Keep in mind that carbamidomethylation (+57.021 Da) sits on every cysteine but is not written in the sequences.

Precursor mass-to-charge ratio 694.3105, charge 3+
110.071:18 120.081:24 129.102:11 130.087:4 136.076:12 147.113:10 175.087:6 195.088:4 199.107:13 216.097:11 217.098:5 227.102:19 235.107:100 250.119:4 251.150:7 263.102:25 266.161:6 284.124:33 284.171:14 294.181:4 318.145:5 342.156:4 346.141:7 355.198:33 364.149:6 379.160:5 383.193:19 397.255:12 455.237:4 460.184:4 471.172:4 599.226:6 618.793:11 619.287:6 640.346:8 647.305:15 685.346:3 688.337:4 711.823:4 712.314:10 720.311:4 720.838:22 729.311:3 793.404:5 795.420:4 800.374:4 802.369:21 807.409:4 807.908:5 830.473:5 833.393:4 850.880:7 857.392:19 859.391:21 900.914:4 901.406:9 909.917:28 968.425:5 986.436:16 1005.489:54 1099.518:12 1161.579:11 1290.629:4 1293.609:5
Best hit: DFTNYFGHLEGCGADLHK (confidence 99%)
Intensity explained: 64%
Neutral mass: 2079.910 Da
Annotation: 147.113: y1 | 284.171: y2 | 397.255: y3 | 640.346: y6 | 800.374: y7 | 857.392: y8 | 986.436: y9 | 1099.518: y10 | 618.793: y11(2+) | 1293.609: y12 | 647.305: y12(2+) | 720.838: y13(2+) | 802.369: y14(2+) | 859.391: y15(2+) | 909.917: y16(2+) | 263.102: b2 | 364.149: b3 | 129.102: y1-H2O | 130.087: y1-NH3 | 266.161: y2-H2O | 968.425: y9-H2O | 850.880: y15-NH3(2+) | 900.914: y16-H2O(2+) | 901.406: y16-NH3(2+) | 346.141: b3-H2O | 460.184: b4-H2O | 235.107: a2 | 195.088: internal GH | 216.097: internal TN | 251.150: internal HL | 342.156: internal FGH | 379.160: internal TNY | 455.237: internal FGHL | 110.071: immonium H | 120.081: immonium F | 136.076: immonium Y

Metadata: The sample: run type: standard. The technique used to fragment the peptides was HCD. The sample consists of synthetic peptides.